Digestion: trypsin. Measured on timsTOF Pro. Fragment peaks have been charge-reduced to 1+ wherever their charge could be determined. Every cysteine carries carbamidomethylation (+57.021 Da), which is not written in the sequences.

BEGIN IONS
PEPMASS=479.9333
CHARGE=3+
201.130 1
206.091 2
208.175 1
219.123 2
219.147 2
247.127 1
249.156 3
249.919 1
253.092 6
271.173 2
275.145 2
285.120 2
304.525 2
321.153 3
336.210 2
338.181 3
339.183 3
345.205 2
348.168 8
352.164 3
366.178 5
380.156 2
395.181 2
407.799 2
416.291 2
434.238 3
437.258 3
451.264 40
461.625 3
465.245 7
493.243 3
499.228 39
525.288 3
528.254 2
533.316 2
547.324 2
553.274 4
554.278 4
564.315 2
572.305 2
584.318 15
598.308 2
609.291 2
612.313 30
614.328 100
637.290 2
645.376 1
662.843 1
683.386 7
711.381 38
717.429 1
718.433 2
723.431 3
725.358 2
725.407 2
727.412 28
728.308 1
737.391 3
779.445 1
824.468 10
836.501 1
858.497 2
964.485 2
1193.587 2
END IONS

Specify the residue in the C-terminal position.
Arginine, symbol R.

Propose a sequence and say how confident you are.
FVHDLVLYLYR
Posterior probability: 99%

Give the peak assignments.
  219.147 a2
  253.092 internal HD
  321.153 y2-NH3
  338.181 y2
  352.164 internal VHD
  366.178 internal HDL
  434.238 y3-NH3
  451.264 y3
  465.245 internal VHDL
  499.228 b4
  584.318 a5
  612.313 b5
  614.328 y4
  683.386 a6
  711.381 b6
  727.412 y5
  824.468 b7

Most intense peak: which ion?
What appears at m/z 614.328 is y4, namely the last 4 residues (YLYR), charge 1+.